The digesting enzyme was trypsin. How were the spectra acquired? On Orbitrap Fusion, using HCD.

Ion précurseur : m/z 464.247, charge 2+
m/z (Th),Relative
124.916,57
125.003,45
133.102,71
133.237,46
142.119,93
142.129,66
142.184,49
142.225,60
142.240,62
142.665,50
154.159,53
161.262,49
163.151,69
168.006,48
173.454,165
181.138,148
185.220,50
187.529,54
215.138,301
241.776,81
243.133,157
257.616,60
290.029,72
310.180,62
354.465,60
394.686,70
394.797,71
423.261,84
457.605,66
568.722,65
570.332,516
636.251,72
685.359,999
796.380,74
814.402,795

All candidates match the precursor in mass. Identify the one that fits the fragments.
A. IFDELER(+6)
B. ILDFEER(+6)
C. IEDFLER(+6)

C fits best. b and y ions matched to peaks: 4 for A, 3 for B and 7 for C.

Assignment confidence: high
Peaks accounted for: [(181.14, "y1"), (215.14, "a2"), (243.13, "b2"), (310.18, "y2"), (423.26, "y3"), (570.33, "y4"), (685.36, "y5"), (814.40, "y6")]